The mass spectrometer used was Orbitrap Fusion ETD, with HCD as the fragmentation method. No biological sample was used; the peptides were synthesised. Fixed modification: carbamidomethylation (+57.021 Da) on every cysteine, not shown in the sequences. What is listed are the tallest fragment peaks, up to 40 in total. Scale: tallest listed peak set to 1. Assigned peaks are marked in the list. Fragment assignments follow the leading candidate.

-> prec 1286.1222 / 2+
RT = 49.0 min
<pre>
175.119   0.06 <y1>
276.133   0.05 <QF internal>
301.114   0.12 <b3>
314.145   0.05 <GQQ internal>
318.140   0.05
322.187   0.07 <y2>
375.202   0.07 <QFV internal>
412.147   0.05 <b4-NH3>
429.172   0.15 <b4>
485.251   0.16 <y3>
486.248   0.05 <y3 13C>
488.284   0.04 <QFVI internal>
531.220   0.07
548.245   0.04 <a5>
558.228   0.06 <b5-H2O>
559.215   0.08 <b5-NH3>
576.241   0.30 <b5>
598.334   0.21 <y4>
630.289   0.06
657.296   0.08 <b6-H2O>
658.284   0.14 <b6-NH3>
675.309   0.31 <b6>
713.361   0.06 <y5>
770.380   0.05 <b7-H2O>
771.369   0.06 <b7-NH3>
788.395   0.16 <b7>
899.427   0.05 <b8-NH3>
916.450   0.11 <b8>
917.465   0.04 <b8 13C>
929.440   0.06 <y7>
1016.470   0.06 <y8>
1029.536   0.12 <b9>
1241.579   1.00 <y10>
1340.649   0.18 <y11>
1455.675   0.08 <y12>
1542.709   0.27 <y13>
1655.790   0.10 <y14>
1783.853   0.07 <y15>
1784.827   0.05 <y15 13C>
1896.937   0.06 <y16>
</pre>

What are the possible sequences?
DGQQFVIQISDVPQSSEDIYFR - very high